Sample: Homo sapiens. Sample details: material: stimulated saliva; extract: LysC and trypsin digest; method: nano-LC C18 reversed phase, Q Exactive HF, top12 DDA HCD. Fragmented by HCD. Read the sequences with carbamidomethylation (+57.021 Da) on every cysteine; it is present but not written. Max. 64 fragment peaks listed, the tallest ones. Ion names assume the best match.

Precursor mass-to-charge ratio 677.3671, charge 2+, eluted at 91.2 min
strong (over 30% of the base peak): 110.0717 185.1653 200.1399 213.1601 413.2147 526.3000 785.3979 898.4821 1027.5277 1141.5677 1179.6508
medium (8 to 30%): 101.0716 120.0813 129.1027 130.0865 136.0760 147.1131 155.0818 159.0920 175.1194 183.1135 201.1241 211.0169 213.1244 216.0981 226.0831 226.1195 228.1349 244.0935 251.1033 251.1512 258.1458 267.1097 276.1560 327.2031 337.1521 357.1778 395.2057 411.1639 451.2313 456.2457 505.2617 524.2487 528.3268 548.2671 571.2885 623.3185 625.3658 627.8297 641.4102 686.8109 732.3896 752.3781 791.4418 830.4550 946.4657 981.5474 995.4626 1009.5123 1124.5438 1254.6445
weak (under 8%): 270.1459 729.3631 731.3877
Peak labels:
m/z 110.0717: Imm-H
m/z 129.1027: y1-H2O
m/z 130.0865: y1-NH3
m/z 147.1131: y1
m/z 185.1653: a2
m/z 200.1399: internal LN-CO
m/z 213.1601: b2
m/z 216.0981: internal NQ(+0.98)-CO
m/z 228.1349: internal LN
m/z 244.0935: internal NQ(+0.98)
m/z 251.1512: internal LH
m/z 258.1458: y2-H2O
m/z 267.1097: internal HE
m/z 276.1560: y2
m/z 327.2031: b3
m/z 357.1778: internal LNQ(+0.98)
m/z 395.2057: y3-H2O
m/z 413.2147: y3
m/z 456.2457: b4
m/z 505.2617: y8-H2O++
m/z 526.3000: y4
m/z 571.2885: y9++
m/z 625.3658: y5
m/z 627.8297: y10++
m/z 729.3631: b6
m/z 785.3979: y6
m/z 898.4821: y7
m/z 1009.5123: y8-H2O
m/z 1027.5277: y8
m/z 1124.5438: y9-NH3
m/z 1141.5677: y9
m/z 1254.6445: y10
Putative IDs: {"VLNQ(+0.98)LCVLHEK": "secure, 99%"}
Modified residues: deamidation on Q4 | Formula: C59H100N16O18S | Calculated mass: 1352.7122 Da | Error: +5.5 ppm | Protein's organism: Homo sapiens | Neutral mass: 1352.720 Da